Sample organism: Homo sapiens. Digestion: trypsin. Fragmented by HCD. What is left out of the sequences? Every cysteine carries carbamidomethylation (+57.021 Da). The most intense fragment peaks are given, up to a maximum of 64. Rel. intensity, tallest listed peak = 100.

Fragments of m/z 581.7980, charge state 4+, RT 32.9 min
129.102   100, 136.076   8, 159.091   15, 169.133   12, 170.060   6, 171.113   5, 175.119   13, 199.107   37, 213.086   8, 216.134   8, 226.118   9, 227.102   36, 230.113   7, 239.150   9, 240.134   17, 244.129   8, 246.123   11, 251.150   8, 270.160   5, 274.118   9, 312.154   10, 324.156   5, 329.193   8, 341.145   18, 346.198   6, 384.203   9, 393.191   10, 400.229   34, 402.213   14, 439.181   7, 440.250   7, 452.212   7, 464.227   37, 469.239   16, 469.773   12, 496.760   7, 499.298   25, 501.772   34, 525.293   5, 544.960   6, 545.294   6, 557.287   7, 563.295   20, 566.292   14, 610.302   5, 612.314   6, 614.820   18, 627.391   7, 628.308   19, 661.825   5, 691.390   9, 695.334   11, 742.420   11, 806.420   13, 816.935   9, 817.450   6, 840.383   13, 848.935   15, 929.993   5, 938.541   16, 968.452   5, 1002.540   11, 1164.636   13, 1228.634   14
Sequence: KSWPEPDQKPEPVDKVAAM[Oxidation]R
Confidence: 99%
Calculated monoisotopic mass: 2323.1631 Da; Precursor mass error: -0.1 ppm; Intensity explained: 74%; Bond coverage: 14 of 19; Taxon: Homo sapiens; Observed mass: 2323.163 Da
Peak annotations: 175.119 = y1 +R, 393.191 = y3 +AM[Oxidation], 464.227 = y4 +A, 563.295 = y5 +V, 691.390 = y6 +K, 346.198 = y6++, 806.420 = y7 +D, 1002.540 = y9 +PV, 501.772 = y9++, 566.292 = y10++ +E, 1228.634 = y11 +P, 614.820 = y11++, 848.935 = y15++, 216.134 = b2 +KS, 402.213 = b3 +W, 628.308 = b5 +PE, 840.383 = b7 +PD, 968.452 = b8 +Q, 661.825 = b11++ +KPE, 329.193 = y3-CH4SO, 400.229 = y4-CH4SO, 499.298 = y5-CH4SO, 627.391 = y6-CH4SO, 742.420 = y7-CH4SO, 938.541 = y9-CH4SO, 469.773 = y9-CH4SO++, 557.287 = y10-H2O++, 1164.636 = y11-CH4SO, 816.935 = y15-CH4SO++, 199.107 = b2-NH3, 384.203 = b3-H2O, 610.302 = b5-H2O, 171.113 = int VA, 213.086 = int PD, 227.102 = int PE, 244.129 = int DK, 246.123 = int SW-CO, 274.118 = int SW, 312.154 = int PVD, 324.156 = int PEP, 341.145 = int PDQ, 439.181 = int PEPD, 440.250 = int PVDK, 469.239 = int PDQK, 695.334 = int PEPDQK, 159.091 = W immonium